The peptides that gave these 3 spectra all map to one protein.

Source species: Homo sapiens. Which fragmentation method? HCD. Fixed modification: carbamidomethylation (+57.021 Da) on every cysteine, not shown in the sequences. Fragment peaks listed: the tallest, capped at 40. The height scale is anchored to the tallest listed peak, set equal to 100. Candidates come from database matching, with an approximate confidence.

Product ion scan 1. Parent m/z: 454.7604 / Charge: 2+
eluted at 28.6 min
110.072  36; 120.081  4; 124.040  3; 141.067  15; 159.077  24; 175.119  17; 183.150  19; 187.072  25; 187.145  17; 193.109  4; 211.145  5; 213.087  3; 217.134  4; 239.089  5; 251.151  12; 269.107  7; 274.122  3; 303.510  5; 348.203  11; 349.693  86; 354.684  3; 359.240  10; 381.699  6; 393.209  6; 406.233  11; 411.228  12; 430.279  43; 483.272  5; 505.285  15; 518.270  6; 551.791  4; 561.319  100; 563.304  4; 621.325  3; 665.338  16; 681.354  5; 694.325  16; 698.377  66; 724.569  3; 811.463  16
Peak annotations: y1 (175.119) | y3 (359.240) | y4 (430.279) | y5 (561.319) | y6 (698.377) | y6^2 (349.693) | y7 (811.463) | y7^2 (406.233) | b2 (211.145) | b3 (348.203) | b6 (621.325) | y6-NH3 (681.354) | a2 (183.150) | int(LH) (251.151) | int(HM) (269.107) | int(MAA) (274.122) | imm H (110.072)
Ranked matches: {"PLHMAAIR": "99%"}

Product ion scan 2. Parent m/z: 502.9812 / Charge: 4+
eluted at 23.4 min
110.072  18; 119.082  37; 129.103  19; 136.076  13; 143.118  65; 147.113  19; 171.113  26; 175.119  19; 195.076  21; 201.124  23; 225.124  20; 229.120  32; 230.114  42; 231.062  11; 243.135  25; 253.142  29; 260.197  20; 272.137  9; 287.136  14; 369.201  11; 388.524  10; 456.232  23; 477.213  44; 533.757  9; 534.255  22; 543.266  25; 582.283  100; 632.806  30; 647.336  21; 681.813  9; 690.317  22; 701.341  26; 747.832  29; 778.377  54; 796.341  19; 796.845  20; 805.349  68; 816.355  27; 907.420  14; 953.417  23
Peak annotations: y1 (175.119) | y3 (369.201) | y4 (456.232) | y5 (543.266) | y5^2 (272.137) | y7 (701.341) | y8 (816.355) | y9 (953.417) | y9^2 (477.213) | y10^2 (533.757) | y11^2 (582.283) | y11^3 (388.524) | y12^2 (632.806) | y13^2 (690.317) | y14^2 (747.832) | y15^2 (805.349) | b2 (230.114) | b3 (287.136) | y13-NH3^2 (681.813) | y15-H2O^2 (796.341) | y15-NH3^2 (796.845) | int(GL-CO) (143.118) | int(GL) (171.113) | int(LD-CO) (201.124) | int(LD) (229.120) | int(DD) (231.062) | imm H (110.072)
Ranked matches: {"TQGLDDDTPLHDSASSGHR": "99%"}

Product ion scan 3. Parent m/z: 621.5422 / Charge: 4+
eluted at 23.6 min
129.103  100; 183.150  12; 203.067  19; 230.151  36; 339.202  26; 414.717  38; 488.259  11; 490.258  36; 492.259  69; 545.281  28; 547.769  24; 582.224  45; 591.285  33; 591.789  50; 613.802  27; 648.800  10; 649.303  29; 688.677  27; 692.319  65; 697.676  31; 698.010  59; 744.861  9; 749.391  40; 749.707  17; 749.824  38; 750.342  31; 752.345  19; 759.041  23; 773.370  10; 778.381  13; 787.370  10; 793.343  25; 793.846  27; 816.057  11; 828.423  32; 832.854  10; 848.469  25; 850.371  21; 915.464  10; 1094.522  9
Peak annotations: y4 (492.259) | y6 (749.391) | y7 (848.469) | y8^2 (490.258) | y9 (1094.522) | y9^2 (547.769) | y10^2 (591.285) | y11^2 (648.800) | y12^2 (692.319) | y13^2 (749.824) | y14^2 (793.343) | y15^2 (850.371) | b2 (230.151) | int(PIQ) (339.202) | y14^2 13C (793.846)
Ranked matches: {"TKPIQSENSDSDSN(+0.98)MVEKPYGR": "99%"}

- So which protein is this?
  Ankyrin repeat domain-containing protein 12 (ANKRD12, Q6UB98).